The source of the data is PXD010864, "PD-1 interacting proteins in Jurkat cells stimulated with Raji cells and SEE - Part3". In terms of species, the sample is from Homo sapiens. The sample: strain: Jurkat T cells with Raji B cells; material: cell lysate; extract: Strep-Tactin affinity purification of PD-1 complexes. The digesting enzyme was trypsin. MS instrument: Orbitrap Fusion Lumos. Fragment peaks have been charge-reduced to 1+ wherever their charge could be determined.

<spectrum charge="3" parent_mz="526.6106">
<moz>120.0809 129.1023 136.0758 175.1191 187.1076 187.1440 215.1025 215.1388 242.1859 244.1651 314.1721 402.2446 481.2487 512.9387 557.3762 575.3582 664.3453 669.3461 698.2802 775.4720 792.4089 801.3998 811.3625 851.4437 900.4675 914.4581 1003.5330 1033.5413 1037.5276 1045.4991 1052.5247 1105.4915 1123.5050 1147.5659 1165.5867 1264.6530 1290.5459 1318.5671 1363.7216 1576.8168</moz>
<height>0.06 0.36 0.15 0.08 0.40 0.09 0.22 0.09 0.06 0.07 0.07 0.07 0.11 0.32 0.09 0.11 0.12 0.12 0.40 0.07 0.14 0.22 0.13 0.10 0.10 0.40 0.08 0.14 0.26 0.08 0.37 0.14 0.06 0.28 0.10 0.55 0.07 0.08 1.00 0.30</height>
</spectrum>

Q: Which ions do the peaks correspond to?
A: 175.1191 y1, 402.2446 y4, 664.3453 y6, 801.3998 y7, 900.4675 y8, 1037.5276 y9, 1165.5867 y10, 1264.6530 y11, 1363.7216 y12, 215.1025 b2, 314.1721 b3, 1147.5659 y10-H2O, 187.1076 a2, 120.0809 immonium F

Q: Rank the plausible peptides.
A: DVVVQHVHFDGLGR
How sure: 99%

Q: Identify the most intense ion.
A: The signal at m/z 1363.7216 is annotated y12: the last 12 residues (VVQHVHFDGLGR), charge 1+.

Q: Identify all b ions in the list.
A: b2 and b3.